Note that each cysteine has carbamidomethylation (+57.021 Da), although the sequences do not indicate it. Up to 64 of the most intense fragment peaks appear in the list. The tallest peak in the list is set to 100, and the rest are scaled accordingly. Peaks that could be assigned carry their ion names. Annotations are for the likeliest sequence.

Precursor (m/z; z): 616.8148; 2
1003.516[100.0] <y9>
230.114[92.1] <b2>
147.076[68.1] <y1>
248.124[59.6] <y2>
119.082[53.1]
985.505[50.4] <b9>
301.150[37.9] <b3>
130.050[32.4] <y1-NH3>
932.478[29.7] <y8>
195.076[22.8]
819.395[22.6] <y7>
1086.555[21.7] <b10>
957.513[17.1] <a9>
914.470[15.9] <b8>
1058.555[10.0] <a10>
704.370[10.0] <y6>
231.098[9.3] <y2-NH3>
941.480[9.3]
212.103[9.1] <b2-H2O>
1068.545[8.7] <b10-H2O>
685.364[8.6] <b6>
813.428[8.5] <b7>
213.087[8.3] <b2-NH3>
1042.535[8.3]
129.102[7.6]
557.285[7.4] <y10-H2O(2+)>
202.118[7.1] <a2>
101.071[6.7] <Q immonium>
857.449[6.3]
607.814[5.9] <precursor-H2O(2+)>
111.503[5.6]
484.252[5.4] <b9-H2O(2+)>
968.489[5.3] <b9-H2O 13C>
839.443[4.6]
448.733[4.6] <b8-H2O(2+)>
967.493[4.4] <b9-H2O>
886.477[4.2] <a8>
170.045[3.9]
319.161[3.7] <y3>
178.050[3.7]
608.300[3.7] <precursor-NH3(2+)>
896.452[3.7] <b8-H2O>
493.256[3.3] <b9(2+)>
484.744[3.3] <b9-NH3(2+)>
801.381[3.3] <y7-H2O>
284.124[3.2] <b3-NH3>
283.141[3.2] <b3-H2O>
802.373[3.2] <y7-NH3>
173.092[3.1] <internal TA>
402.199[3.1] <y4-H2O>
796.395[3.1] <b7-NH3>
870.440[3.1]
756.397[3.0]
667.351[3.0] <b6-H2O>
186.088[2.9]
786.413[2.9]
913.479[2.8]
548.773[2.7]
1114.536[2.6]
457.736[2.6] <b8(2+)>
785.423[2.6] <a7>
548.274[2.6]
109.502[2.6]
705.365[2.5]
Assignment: TQALDRQTATQ (99%)
PTMs: none | Calculated mass: 1231.6157 Da | Mass error: -0.5 ppm | Share of listed intensity explained: 82% | Cleavages seen: 9 of 10 | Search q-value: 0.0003 | Source protein: Large ribosomal subunit protein eL8 (RPL7A, P62424) | Species: Homo sapiens | Precursor neutral mass: 1231.615 Da | Specificity: one end was not made by the enzyme | Stretches of unproven order: T1-Q2

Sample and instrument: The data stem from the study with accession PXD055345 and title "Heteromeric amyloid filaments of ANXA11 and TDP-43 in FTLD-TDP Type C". Species sampled: Homo sapiens. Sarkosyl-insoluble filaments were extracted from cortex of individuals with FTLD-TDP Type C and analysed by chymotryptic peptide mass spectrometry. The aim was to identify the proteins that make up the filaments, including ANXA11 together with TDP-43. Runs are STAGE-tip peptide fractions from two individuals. Experimental condition: material: prefrontal cortex, sarkosyl-insoluble filament extract; clinical group: FTLD-TDP type C; extract: sarkosyl-insoluble, chymotrypsin digest; fraction: 1. Protein cleavage by chymotrypsin. Acquired on Q Exactive Plus with HCD.